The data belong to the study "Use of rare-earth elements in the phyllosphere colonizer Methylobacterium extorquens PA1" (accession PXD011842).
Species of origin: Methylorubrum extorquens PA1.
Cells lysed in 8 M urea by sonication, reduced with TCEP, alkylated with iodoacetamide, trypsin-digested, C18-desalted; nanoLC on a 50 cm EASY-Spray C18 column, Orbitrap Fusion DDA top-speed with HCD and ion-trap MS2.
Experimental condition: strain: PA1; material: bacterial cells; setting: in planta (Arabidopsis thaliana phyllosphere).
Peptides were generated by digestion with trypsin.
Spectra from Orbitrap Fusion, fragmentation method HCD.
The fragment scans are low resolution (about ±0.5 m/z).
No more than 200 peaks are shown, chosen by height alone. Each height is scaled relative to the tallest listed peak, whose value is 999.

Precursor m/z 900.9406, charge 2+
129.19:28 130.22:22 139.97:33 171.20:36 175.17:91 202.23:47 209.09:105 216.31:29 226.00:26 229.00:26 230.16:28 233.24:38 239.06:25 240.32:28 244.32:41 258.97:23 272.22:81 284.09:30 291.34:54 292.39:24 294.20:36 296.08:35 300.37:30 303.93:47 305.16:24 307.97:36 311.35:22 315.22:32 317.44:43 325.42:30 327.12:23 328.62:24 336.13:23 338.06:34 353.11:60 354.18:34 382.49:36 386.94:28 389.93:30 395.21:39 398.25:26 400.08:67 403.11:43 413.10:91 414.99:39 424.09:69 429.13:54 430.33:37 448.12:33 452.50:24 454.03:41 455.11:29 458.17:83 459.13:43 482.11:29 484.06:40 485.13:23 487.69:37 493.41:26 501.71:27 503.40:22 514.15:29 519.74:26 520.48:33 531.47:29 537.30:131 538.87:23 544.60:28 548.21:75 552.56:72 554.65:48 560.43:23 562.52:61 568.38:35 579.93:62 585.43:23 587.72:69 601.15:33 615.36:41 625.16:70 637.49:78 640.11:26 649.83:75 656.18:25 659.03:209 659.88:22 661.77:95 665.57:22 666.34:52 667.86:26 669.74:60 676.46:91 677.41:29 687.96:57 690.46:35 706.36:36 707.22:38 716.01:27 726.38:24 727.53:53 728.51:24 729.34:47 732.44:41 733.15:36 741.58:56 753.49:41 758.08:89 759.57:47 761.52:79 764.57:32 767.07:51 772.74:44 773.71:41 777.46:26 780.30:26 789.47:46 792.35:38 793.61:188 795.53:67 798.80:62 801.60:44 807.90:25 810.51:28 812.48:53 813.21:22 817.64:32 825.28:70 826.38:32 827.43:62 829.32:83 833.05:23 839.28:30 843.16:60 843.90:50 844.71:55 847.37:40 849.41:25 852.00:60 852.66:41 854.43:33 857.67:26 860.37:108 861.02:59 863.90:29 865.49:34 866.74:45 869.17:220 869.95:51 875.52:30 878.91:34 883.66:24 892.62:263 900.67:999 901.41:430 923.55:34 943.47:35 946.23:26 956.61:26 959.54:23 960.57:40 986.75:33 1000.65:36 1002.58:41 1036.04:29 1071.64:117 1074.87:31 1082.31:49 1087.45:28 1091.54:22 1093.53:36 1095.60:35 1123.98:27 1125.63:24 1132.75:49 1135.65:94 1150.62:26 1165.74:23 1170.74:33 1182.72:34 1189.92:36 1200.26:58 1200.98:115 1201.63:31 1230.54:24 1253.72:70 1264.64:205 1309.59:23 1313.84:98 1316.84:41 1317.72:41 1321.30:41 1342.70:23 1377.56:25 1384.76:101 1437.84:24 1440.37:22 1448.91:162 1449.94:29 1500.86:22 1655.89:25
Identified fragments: 175.17 is y1 +R, 676.46 is y5, 789.47 is y6 +L, 860.37 is y7 +A, 1135.65 is y9 +M[Oxidation]Q, 1264.64 is y10 +E, 1448.91 is y12 +AL, 793.61 is y13^2 +H, 353.11 is b3 +NTH, 537.30 is b5 +AL, 666.34 is b6 +E, 1125.63 is b10, 1253.72 is b11 +Q, 336.13 is b3-NH3, 677.41 is y5 M+1, 1449.94 is y12 M+1
Best match: NTHALEM[Oxidation]QALQIMER
Confidence: almost certain
Modifications: oxidation on M7 | Formula: C74H125N23O25S2 | Bond coverage: 9 of 14 | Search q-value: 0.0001 | Observed mass: 1799.867 Da | Order not fixed by the main ion series: N1-T2, A4-L5, M7-Q8, I12-E14